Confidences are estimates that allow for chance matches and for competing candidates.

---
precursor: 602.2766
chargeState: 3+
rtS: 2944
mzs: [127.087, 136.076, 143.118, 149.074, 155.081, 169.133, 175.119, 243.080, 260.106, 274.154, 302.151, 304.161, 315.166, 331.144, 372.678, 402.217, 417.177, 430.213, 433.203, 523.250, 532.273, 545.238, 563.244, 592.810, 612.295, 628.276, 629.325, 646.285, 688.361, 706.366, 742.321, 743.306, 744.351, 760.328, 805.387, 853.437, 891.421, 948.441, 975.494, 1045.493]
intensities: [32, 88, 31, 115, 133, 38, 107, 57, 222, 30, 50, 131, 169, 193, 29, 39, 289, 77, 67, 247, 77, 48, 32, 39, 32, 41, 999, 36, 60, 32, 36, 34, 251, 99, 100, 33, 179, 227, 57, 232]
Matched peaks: int(PG-CO) (127.087), int(PG) (155.081), y1 (175.119), b2-NH3 (243.080), b2 (260.106), int(PGF) (302.151), y2 (304.161), y5²⁺ (315.166), b3 (331.144), y6²⁺ (372.678), a4 (402.217), int(PGFD) (417.177), b4 (430.213), y3 (433.203), y9²⁺ (523.250), y4 (532.273), b5 (545.238), y5-NH3 (612.295), b6-H2O (628.276), y5 (629.325), b6 (646.285), b7-H2O (742.321), b7-NH3 (743.306), y6 (744.351), b7 (760.328), y7 (891.421), y8 (948.441), y9 (1045.493)
Ranking:
#1 MQAVDTNPGFDPVEER (prob. 99%)
PTMs: none; Formula: C76H117N21O28S; Calculated monoisotopic mass: 1803.8098 Da; Precursor error: -1.0 ppm; Bonds covered: 14 of 15; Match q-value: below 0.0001; From protein: Uracil-xanthine permease (Pden_3917, A1B8Y9); Protein's organism: Paracoccus denitrificans; Stretches of unproven order: M1-Q2

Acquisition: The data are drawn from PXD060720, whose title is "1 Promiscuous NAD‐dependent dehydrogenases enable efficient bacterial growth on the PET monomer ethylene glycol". Taxon: Paracoccus denitrificans SD1. Digested with trypsin. Note that the data were acquired on Orbitrap Exploris 480 with HCD fragmentation.